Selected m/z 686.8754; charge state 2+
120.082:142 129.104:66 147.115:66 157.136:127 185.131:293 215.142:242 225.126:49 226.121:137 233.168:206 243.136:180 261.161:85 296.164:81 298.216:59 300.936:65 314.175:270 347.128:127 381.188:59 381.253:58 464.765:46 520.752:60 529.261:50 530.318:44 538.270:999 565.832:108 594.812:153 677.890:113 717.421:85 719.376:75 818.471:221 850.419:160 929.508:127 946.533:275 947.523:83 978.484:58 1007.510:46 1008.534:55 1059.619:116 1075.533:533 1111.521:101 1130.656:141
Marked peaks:
y1+	147.115
y6+	719.376
y7+	850.419
y8+	978.484
y9+	1075.533
y9++	538.270
y10++	594.812
b2+	185.131
b3+	298.216
y1-H2O+	129.104
y9-H2O++	529.261
a2+	157.136
int PQ	226.121
Peptide: LAIPQMTEEGRK, 99%
Formula: C58H101N17O19S | Mass error: +13.3 ppm | Explained intensity: 47% | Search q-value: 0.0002 | Order not shown by the fragments: L1-A2, T7-R11
Looks chimeric with: ELAIQTAEELKK (2+, m/z 686.90): b2+ 243.136, b3+ 314.175, y6+ 717.421, y7+ 818.471, y8+ 946.533, y9+ 1059.619, y10+ 1130.656

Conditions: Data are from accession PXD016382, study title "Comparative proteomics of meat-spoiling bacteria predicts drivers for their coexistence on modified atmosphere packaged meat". Sample conditions: material: bacterial cells; medium: meat simulation medium; time: exponential growth phase. Protease used: trypsin. Acquired on Q Exactive HF-X with HCD.